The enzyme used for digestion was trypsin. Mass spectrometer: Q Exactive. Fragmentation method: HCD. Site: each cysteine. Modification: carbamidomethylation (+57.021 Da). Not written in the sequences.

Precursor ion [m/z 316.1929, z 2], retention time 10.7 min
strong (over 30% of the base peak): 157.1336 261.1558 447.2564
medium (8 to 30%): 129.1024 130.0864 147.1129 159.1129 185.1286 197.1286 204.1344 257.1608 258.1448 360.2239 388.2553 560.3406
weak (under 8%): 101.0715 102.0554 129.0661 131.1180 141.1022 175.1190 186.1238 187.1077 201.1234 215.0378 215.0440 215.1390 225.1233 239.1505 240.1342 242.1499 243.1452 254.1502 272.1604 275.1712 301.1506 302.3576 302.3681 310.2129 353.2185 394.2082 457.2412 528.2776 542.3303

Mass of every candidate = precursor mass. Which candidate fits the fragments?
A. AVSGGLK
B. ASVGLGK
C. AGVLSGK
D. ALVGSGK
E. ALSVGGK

E, i.e. ALSVGGK. Matches among the b and y ions: 3 for A, 4 for B, 4 for C, 5 for D and 8 for E.

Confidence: 0.99
Annotation: 129.1024 (y1-H2O+), 130.0864 (y1-NH3+), 147.1129 (y1+), 157.1336 (a2+), 185.1286 (b2+), 186.1238 (y2-H2O+), 187.1077 (y2-NH3+), 201.1234 (int LS), 204.1344 (y2+), 243.1452 (y3-H2O+), 254.1502 (b3-H2O+), 261.1558 (y3+), 272.1604 (b3+), 301.1506 (int SVGG), 353.2185 (b4-H2O+), 360.2239 (y4+), 447.2564 (y5+), 542.3303 (y6-H2O+), 560.3406 (y6+)